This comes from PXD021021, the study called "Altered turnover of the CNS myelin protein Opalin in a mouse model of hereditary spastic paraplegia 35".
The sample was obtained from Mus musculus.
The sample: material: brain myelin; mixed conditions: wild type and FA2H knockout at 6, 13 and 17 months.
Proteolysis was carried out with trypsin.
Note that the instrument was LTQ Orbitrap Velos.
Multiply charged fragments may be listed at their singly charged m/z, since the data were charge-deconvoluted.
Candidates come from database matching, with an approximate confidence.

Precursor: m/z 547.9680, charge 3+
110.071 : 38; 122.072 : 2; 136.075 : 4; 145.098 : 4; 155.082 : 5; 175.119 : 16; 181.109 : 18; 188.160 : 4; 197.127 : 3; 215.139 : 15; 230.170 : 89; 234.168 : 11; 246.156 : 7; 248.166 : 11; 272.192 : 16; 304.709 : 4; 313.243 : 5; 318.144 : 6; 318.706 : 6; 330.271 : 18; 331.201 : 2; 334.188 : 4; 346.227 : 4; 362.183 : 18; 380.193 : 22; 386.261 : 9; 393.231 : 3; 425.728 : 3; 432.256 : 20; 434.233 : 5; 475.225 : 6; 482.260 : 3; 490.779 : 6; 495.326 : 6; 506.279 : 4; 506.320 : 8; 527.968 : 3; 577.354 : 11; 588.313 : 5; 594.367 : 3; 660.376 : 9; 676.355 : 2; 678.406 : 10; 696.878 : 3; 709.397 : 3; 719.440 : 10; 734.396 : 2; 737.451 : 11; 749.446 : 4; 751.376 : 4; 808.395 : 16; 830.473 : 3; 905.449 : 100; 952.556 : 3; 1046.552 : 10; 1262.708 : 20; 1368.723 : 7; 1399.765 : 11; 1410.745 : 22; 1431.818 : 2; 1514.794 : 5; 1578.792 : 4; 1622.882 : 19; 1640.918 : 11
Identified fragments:
175.119,y1 +R
475.225,y4 +AND
588.313,y5 +L
751.376,y6 +Y
808.395,y7 +G
905.449,y8 +P
1262.708,y9 +K(tmt)
1399.765,y10 +H
380.193,b3 +EIH
737.451,b4 +K(tmt)
734.396,b11++
362.183,b3-H2O
719.440,b4-H2O
215.139,a2
155.082,internal-PG
318.144,internal-PGY
495.326,internal-HK(tmt)
110.071,imm H
136.075,imm Y
230.170,whole tag
Top candidate: EIHK(tmt)PGYLANDR [high]
PTMs: a TMT 6/10/11-plex tag on K4; Elemental formula: C70[13C]4H117N20[15N]O21; Calculated mass: 1640.8837 Da; Error: -1.0 ppm; Intensity explained: 56%; Cleavages seen: 8 of 11; From protein: Radixin (Rdx, P26043); Location: 140-151; Organism: Mus musculus; Observed mass: 1640.882 Da